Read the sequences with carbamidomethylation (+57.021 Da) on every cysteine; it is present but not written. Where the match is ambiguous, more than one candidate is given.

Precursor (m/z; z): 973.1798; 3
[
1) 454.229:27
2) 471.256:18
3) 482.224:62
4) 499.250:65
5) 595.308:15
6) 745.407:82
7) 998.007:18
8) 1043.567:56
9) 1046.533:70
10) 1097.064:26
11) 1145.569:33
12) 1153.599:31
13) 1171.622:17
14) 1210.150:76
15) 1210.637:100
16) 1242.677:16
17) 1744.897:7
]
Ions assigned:
* 471.256 = a5
* 482.224 = b5-NH3
* 499.250 = b5
* 595.308 = b6-NH3
* 745.407 = y7
* 998.007 = y20(2+)
* 1043.567 = y10
* 1046.533 = y21(2+)
* 1097.064 = y22(2+)
* 1153.599 = y23(2+)
* 1171.622 = y11
* 1210.150 = y24(2+)
* 1242.677 = y12
* 1744.897 = y18
Proposed peptides:
  GLDNVILTPHIGGSTAEAQANIGLEVAEK (fairly confident, 90%)
Mods: none | Calculated mass: 2916.5193 Da | Error: -0.6 ppm | Explained intensity: 78% | Cleavages seen: 10 of 28 | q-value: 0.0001 | From protein: D-3-phosphoglycerate dehydrogenase (serA, Q88CM5) | Precursor neutral mass: 2916.518 Da

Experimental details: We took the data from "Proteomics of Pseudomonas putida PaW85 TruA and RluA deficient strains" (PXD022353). Species sampled: Pseudomonas putida KT2440. Experimental condition: strain: PaW85 (KT2440 isogenic); material: whole cells; genotype: rluA deletion; medium: M9 glucose + casamino acids; time: mid-log phase. Enzyme used for proteolysis: trypsin. Tandem mass spectra were obtained on LTQ Orbitrap XL.